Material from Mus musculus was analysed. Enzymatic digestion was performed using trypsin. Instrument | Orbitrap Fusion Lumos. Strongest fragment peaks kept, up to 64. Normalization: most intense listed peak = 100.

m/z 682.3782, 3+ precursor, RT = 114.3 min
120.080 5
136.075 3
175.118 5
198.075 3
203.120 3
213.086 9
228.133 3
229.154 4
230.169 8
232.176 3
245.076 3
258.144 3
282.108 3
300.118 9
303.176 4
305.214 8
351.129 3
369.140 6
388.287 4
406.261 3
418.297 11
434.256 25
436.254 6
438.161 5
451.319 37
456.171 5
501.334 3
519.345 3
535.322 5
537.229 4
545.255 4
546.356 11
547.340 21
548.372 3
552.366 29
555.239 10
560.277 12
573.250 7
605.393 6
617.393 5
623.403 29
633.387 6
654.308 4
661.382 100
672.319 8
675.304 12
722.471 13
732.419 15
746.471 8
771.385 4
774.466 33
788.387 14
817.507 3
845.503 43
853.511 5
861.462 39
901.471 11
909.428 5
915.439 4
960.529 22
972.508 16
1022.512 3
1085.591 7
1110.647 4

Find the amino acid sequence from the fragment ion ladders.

The precursor at m/z 682.3782 with charge 3+ has a neutral mass of 2044.113 Da.

For the y series, read from the C-terminus and start from water plus a proton (19.018):
y1 175.118: +156.100 = R
y2 303.176: +128.058 = Q
y4 560.277: +257.101 = tentatively A + W, or C(+57.02) + P, or E + Q, order unknown
y5 675.304: +115.027 = D
y6 788.387: +113.083 = L/I
y7 901.471: +113.084 = L/I
y8 972.508: +71.037 = A
y9 1085.591: +113.083 = L/I
From the last y ion to the whole peptide (MH+): 959.53 = an open gap

b ions, from the N-terminus, starting at a proton (1.007):
b1 418.297: +417.290 = L/I with the terminal +304.21
b2 546.356: +128.059 = Q
b3 617.393: +71.037 = A
b4 732.419: +115.026 = D
b5 861.462: +129.043 = E
b6 960.529: +99.067 = V

Sequence with mass gaps: (+304.21)-LQADEVLALLD(257.101 Da)QR. Leu and Ile weigh the same, so both are written L.

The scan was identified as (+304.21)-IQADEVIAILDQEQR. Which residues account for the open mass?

QE weighs 257.101, for the gap of 257.101.
Total: 2044.113 Da calculated, 2044.113 Da from the precursor.

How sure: 99%
Assignments:
* 175.118 = y1+
* 303.176 = y2+
* 305.214 = intact tag
* 418.297 = b1+
* 546.356 = b2+
* 560.277 = y4+
* 617.393 = b3+
* 675.304 = y5+
* 732.419 = b4+
* 788.387 = y6+
* 861.462 = b5+
* 901.471 = y7+
* 960.529 = b6+
* 972.508 = y8+
* 1085.591 = y9+